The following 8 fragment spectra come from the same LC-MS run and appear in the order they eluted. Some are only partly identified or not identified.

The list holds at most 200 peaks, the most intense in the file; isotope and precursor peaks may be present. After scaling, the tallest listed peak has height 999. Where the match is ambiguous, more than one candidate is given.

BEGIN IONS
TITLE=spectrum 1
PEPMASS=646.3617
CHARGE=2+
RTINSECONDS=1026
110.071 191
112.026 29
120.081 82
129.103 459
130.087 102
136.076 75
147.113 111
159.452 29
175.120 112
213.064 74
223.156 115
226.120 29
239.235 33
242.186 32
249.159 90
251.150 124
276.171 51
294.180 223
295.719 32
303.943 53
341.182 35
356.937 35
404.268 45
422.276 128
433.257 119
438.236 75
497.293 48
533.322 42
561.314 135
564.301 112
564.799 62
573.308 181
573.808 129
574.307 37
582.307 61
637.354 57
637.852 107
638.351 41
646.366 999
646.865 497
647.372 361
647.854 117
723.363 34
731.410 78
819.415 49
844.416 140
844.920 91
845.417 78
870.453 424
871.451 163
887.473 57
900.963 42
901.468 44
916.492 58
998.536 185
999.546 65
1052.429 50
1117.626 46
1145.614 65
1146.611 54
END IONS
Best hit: IYRQPPDKFK - 99%
Peaks accounted for: imm(F) at 120.081, y1-H2O at 129.103, y1-NH3 at 130.087, imm(Y) at 136.076, y1 at 147.113, int(QP) at 226.120, a2 at 249.159, y2-H2O at 276.171, y2 at 294.180, int(PDK) at 341.182, y3-H2O at 404.268, y3 at 422.276, b3 at 433.257, int(PPDK) at 438.236, a4 at 533.322, b4 at 561.314, b9-H2O²⁺ at 564.301, b9-H2O²⁺ iso1 at 564.799, b9²⁺ at 573.308, b9²⁺ iso1 at 573.808, b9²⁺ iso2 at 574.307, parent-H2O²⁺ at 637.354, parent-NH3²⁺ at 637.852, parent-NH3²⁺ iso1 at 638.351, parent²⁺ at 646.366, parent²⁺ iso1 at 646.865, parent²⁺ iso2 at 647.372, y6 at 731.410, b7 at 870.453, b7 iso1 at 871.451, b8 at 998.536, b8 iso1 at 999.546, b9 at 1145.614, b9 iso1 at 1146.611

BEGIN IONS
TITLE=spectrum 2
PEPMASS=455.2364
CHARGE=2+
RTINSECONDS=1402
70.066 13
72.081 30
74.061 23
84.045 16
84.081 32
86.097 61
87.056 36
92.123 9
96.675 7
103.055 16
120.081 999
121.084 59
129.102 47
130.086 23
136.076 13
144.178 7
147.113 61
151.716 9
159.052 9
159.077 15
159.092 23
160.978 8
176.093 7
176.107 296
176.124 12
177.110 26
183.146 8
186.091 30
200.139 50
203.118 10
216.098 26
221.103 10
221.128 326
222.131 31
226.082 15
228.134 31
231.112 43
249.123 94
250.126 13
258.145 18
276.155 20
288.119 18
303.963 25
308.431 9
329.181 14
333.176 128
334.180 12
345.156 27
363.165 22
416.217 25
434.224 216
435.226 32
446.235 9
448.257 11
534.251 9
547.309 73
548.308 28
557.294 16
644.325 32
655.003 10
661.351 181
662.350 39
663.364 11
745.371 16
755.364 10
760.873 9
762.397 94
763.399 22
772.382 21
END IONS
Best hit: FTNITGEK - 99%
Peaks accounted for: imm(T) at 74.061, imm(E-H2O) at 84.045, imm(K-NH3) at 84.081, imm(L/I) at 86.097, imm(N) at 87.056, imm(F) at 120.081, imm(F) iso1 at 121.084, y1-H2O at 129.102, y1-NH3 at 130.086, y1 at 147.113, int(TG) at 159.077, int(NI-CO) at 200.139, int(TN) at 216.098, a2 at 221.128, a2 iso1 at 222.131, int(NI) at 228.134, b2-H2O at 231.112, b2 at 249.123, b2 iso1 at 250.126, y2-H2O at 258.145, y2 at 276.155, int(TGE) at 288.119, int(TNI) at 329.181, y3 at 333.176, y3 iso1 at 334.180, b3-H2O at 345.156, b3 at 363.165, y4-H2O at 416.217, y4 at 434.224, y4 iso1 at 435.226, parent-H2O²⁺ at 446.235, y5 at 547.309, y5 iso1 at 548.308, y6-NH3 at 644.325, y6 at 661.351, y6 iso1 at 662.350, y7-NH3 at 745.371, y7 at 762.397, y7 iso1 at 763.399

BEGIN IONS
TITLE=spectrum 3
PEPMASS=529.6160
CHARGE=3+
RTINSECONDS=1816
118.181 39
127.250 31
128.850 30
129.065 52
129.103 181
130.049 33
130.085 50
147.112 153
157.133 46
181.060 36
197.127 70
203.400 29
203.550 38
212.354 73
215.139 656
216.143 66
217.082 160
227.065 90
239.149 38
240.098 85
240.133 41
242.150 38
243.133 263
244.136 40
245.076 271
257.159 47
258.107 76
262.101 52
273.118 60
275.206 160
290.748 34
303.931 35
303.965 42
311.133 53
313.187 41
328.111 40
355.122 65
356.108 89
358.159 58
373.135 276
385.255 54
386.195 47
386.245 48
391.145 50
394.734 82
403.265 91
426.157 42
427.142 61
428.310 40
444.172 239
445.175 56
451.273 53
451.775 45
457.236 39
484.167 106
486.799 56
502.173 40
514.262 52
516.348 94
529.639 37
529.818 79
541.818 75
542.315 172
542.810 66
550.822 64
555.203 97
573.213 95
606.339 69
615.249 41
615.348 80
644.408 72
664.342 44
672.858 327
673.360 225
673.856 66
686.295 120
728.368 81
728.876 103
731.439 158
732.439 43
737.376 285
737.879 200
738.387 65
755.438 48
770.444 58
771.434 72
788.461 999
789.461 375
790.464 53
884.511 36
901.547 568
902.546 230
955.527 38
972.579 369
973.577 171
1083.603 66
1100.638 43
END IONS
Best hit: IEDEQALGSQLQKK - 99%
Peaks accounted for: y1-H2O at 129.103, y1-NH3 at 130.085, y1 at 147.112, a2 at 215.139, a2 iso1 at 216.143, int(ED-CO) at 217.082, int(ED-H2O) at 227.065, int(EQ-H2O) at 240.098, int(QL) at 242.150, b2 at 243.133, b2 iso1 at 244.136, int(ED) at 245.076, int(QK) at 257.159, int(EQ) at 258.107, int(GSQ) at 273.118, y2 at 275.206, int(QAL) at 313.187, int(DEQ-H2O) at 355.122, b3 at 358.159, int(DEQ) at 373.135, y3-H2O at 385.255, y7²⁺ at 394.734, y3 at 403.265, int(DEQA) at 444.172, int(DEQA) iso1 at 445.175, y8²⁺ at 451.273, y8²⁺ iso1 at 451.775, int(SQLQ) at 457.236, y9²⁺ at 486.799, int(EDEQ) at 502.173, y4 at 516.348, y10-H2O²⁺ at 541.818, y10-NH3²⁺ at 542.315, y10²⁺ at 550.822, y11-H2O²⁺ at 606.339, y11²⁺ at 615.348, y5 at 644.408, y12-NH3²⁺ at 664.342, y12²⁺ at 672.858, y12²⁺ iso1 at 673.360, y12²⁺ iso2 at 673.856, b6 at 686.295, y13-H2O²⁺ at 728.368, y13-H2O²⁺ iso1 at 728.876, y6 at 731.439, y6 iso1 at 732.439, y13²⁺ at 737.376, y13²⁺ iso1 at 737.879, y13²⁺ iso2 at 738.387, y7-H2O at 770.444, y7-NH3 at 771.434, y7 at 788.461, y7 iso1 at 789.461, y7 iso2 at 790.464, y8-NH3 at 884.511, y8 at 901.547, y8 iso1 at 902.546, y9 at 972.579, y9 iso1 at 973.577, y10-NH3 at 1083.603, y10 at 1100.638

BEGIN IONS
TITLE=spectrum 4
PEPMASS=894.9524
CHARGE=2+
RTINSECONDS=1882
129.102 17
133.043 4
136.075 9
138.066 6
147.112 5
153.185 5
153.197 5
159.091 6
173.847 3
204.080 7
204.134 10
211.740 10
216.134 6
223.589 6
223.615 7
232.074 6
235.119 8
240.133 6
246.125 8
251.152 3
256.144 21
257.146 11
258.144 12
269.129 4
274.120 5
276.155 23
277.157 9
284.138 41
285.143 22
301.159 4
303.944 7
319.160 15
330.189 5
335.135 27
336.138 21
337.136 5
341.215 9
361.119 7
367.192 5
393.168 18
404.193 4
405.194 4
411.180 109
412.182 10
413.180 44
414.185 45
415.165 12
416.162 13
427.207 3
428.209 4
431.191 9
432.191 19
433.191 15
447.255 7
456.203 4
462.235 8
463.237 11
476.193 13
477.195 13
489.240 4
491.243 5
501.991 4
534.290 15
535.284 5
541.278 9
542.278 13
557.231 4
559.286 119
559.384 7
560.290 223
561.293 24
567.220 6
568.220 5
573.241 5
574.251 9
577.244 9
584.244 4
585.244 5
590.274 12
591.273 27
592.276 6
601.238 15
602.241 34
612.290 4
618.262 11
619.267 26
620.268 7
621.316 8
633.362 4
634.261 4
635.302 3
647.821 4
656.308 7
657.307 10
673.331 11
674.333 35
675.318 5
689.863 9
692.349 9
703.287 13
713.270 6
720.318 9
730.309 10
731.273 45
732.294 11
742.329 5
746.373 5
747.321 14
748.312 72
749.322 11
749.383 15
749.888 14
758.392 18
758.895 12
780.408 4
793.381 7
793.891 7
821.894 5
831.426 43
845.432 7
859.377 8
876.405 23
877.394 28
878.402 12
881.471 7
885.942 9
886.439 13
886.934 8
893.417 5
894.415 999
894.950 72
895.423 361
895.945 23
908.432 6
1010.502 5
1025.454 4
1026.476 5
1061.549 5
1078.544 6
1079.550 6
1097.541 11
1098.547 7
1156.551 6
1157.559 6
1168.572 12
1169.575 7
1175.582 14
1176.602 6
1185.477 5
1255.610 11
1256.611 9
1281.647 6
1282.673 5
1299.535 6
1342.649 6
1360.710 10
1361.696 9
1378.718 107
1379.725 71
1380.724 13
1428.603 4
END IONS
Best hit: C(+57.02)LHPLASETFVSKDGK - 99%
Peaks accounted for: y1-H2O at 129.102, a1 at 133.043, y1 at 147.112, y2 at 204.134, a2 at 246.125, b2 at 274.120, y3 at 319.160, b3-H2O at 393.168, b3 at 411.180, b3 iso1 at 412.182, y4 at 447.255, y5 at 534.290, b5 at 621.316, y6 at 633.362, b6-H2O at 674.333, y13²⁺ at 689.863, b6 at 692.349, y14-H2O²⁺ at 749.383, y14-H2O²⁺ iso1 at 749.888, y14²⁺ at 758.392, y14²⁺ iso1 at 758.895, b14²⁺ at 793.381, b15²⁺ at 821.894, y8 at 881.471, parent-H2O²⁺ at 885.942, parent-NH3²⁺ at 886.439, parent-NH3²⁺ iso1 at 886.934, parent²⁺ at 894.950, b8 at 908.432, y9 at 1010.502, y10 at 1097.541, y10 iso1 at 1098.547, b10 at 1156.551, b10 iso1 at 1157.559, y11 at 1168.572, y11 iso1 at 1169.575, b11 at 1255.610, b11 iso1 at 1256.611, y12 at 1281.647, b12 at 1342.649, y13-H2O at 1360.710, y13-NH3 at 1361.696, y13 at 1378.718, y13 iso1 at 1379.725, y13 iso2 at 1380.724

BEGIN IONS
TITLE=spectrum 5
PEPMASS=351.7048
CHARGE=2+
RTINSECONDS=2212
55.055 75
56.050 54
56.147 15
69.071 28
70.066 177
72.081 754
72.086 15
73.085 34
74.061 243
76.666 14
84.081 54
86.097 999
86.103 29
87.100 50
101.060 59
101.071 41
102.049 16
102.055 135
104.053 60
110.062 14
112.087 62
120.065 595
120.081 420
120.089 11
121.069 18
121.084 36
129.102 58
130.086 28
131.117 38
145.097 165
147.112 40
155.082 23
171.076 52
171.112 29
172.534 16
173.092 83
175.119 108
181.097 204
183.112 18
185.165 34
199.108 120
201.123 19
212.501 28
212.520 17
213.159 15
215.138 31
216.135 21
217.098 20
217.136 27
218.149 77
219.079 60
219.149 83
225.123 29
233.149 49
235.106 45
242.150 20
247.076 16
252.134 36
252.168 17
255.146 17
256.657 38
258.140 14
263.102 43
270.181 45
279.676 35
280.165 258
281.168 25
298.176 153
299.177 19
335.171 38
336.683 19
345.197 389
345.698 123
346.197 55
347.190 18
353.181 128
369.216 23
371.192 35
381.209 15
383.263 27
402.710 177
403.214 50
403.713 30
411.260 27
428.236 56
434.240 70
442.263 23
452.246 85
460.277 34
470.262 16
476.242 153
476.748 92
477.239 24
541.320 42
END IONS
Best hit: TAPTVIT - 95%
Peaks accounted for: imm(P) at 70.066, imm(V) at 72.081, imm(V) iso1 at 73.085, a1 at 74.061, imm(L/I) at 86.097, imm(L/I) iso1 at 87.100, y1-H2O at 102.055, y1 at 120.065, y1 iso1 at 121.069, a2 at 145.097, b2-H2O at 155.082, int(PT-CO) at 171.112, b2 at 173.092, int(PT-H2O) at 181.097, int(TV-H2O) at 183.112, int(VI-CO) at 185.165, int(PT) at 199.108, int(TV) at 201.123, int(VI) at 213.159, y2-H2O at 215.138, y2 at 233.149, a3 at 242.150, b3-H2O at 252.134, int(PTV-H2O) at 280.165, int(PTV-H2O) iso1 at 281.168, int(PTV) at 298.176, int(PTV) iso1 at 299.177, int(APTV) at 369.216, b4 at 371.192, int(PTVI) at 411.260, a5 at 442.263, b5-H2O at 452.246, b5 at 470.262

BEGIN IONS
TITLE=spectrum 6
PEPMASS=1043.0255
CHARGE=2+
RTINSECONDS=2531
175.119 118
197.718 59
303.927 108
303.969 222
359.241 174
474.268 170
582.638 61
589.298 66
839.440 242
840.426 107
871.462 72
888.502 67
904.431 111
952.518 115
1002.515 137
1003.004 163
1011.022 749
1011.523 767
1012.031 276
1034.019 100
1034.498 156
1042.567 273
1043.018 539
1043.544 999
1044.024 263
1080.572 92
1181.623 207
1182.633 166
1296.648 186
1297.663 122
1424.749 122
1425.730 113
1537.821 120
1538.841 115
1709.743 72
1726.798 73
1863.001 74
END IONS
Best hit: NTQGM(+15.99)LKDTQLHLDDALR - 99%
Peaks accounted for: y1 at 175.119, y3 at 359.241, y4 at 474.268, y5 at 589.298, y7 at 839.440, b8-CH4SO at 840.426, y15²⁺ at 871.462, b8 at 904.431, y8 at 952.518, parent-CH4SO²⁺ at 1011.022, parent-CH4SO²⁺ iso1 at 1011.523, parent-CH4SO²⁺ iso2 at 1012.031, parent-H2O²⁺ at 1034.019, parent-NH3²⁺ at 1034.498, parent²⁺ at 1043.018, y9 at 1080.572, y10 at 1181.623, y10 iso1 at 1182.633, y11 at 1296.648, y12 at 1424.749, y13 at 1537.821, b15 at 1726.798

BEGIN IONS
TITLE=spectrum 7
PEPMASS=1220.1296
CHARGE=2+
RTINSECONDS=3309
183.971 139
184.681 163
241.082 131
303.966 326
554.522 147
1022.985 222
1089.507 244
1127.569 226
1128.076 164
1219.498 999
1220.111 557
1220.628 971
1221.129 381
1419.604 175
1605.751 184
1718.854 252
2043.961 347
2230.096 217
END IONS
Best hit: GKPIPDIIWSKDGNELEETAAR - 60%
Peaks accounted for: y10 at 1089.507, y20²⁺ at 1127.569, y20²⁺ iso1 at 1128.076, y14 at 1605.751, y15 at 1718.854, y18 at 2043.961

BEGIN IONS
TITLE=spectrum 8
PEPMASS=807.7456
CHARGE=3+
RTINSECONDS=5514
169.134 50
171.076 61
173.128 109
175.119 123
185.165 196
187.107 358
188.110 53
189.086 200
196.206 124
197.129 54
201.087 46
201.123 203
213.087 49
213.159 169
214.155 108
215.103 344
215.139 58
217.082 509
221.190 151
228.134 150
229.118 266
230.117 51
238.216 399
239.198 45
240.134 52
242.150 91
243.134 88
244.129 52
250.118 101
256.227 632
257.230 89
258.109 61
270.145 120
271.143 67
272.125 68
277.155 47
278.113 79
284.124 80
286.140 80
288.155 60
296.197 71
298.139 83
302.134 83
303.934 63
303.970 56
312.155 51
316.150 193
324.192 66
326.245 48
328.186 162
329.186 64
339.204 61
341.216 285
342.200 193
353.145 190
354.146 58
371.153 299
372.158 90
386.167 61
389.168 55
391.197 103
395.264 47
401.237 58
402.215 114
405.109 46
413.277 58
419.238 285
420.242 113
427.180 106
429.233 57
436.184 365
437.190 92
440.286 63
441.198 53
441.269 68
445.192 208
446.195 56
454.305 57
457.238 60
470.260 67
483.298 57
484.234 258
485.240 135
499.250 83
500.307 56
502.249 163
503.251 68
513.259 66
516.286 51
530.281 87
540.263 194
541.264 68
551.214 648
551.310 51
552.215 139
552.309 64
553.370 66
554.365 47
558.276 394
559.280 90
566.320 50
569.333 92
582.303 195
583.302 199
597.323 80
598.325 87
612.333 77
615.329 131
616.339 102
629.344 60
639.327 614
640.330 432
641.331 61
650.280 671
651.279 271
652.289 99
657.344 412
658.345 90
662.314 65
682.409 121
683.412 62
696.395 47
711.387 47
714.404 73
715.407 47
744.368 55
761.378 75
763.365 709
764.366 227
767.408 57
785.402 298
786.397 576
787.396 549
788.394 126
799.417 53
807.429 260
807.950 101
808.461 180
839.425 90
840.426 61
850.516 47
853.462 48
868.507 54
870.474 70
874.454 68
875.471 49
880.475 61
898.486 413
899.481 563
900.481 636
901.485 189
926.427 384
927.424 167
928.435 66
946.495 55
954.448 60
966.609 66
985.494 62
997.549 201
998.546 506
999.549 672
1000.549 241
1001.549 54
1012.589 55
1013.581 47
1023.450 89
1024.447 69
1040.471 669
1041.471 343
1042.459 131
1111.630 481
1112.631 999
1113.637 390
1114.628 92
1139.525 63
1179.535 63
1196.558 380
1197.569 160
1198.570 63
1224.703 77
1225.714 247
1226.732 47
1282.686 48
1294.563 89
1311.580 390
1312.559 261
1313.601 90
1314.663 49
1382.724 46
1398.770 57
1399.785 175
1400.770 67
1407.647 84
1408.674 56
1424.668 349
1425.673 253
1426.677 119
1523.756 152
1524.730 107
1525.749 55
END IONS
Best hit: SEVELVQIVIDGVNYLVDC(+57.02)EK - 99%
Peaks accounted for: a2 at 189.086, b2 at 217.082, int(DGV) at 272.125, int(IDG) at 286.140, a3 at 288.155, b3-H2O at 298.139, b3 at 316.150, int(VEL-H2O) at 324.192, int(IVI) at 326.245, int(VID) at 328.186, int(VID) iso1 at 329.186, int(LVQ) at 341.216, int(VEL) at 342.200, int(DGVN) at 386.167, int(NYL) at 391.197, int(DC(+57.02)E) at 405.109, b4-H2O at 427.180, y3 at 436.184, y3 iso1 at 437.190, int(VQIV) at 440.286, int(VELV) at 441.269, b4 at 445.192, b4 iso1 at 446.195, int(LVQI) at 454.305, int(ELVQ) at 470.260, a5 at 530.281, b5-H2O at 540.263, b5-H2O iso1 at 541.264, y4 at 551.214, y4 iso1 at 552.215, b5 at 558.276, b5 iso1 at 559.280, b6-H2O at 639.327, b6-H2O iso1 at 640.330, b6-H2O iso2 at 641.331, y5 at 650.280, y5 iso1 at 651.279, b6 at 657.344, b6 iso1 at 658.345, y6 at 763.365, y6 iso1 at 764.366, b7 at 785.402, b8-H2O at 880.475, b8 at 898.486, y7 at 926.427, y7 iso1 at 927.424, y7 iso2 at 928.435, b9 at 997.549, y8-NH3 at 1023.450, y8-NH3 iso1 at 1024.447, y8 at 1040.471, y8 iso1 at 1041.471, y10-NH3 at 1179.535, y10 at 1196.558, y10 iso1 at 1197.569, y10 iso2 at 1198.570, b12 at 1282.686, y11-NH3 at 1294.563, y11 at 1311.580, y12-NH3 at 1407.647, y12 at 1424.668, y12 iso1 at 1425.673, y12 iso2 at 1426.677
Apparently also in the isolation window: DVSSIIVLFGYPFR, 2+, precursor 806.94. Ions: y1 at 175.119, b2 at 215.103, b3 at 302.134, b4 at 389.168, y3 at 419.238, b5 at 502.249, y4 at 582.303, b6 at 615.329, b7 at 714.404, y6 at 786.397, y7 at 899.481, y8 at 998.546, y9 at 1111.630, y12 at 1398.770

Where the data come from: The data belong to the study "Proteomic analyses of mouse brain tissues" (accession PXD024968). Source species: Mus musculus. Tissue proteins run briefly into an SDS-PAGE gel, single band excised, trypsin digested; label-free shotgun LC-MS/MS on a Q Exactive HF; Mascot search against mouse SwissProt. Protease for the digest: trypsin. Instrument = Q Exactive HF; fragmentation = HCD.